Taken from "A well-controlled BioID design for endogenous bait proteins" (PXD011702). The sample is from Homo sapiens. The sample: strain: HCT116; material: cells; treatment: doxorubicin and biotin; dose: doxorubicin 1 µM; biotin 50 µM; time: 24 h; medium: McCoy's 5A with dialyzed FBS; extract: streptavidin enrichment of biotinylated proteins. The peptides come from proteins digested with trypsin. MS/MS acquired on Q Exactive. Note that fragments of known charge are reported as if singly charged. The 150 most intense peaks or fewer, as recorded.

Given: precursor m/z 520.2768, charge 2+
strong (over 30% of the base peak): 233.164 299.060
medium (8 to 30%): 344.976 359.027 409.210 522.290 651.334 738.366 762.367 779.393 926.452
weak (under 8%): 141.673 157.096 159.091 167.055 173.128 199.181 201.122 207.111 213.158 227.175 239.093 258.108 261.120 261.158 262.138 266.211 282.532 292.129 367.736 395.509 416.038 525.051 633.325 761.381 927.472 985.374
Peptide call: IFQEIFDK
Confidence in the match: 0.99
Mods: none
Formula: C50H74N10O14
Cleavages seen: 6 of 7
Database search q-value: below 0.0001
Source protein: Isocitrate dehydrogenase [NADP], mitochondrial (IDH2, P48735)
Location: 265-272
Taxon: Homo sapiens
Observed mass: 1038.539 Da
Cleavage: one end was not made by the enzyme
Order not shown by the fragments: D7-K8
Fragment matches: 233.164 -> a2; 258.108 -> QE internal; 261.158 -> b2; 262.138 -> y2; 409.210 -> y3; 522.290 -> y4; 633.325 -> y5-H2O; 651.334 -> y5; 761.381 -> b6-NH3; 762.367 -> y6-NH3; 779.393 -> y6; 926.452 -> y7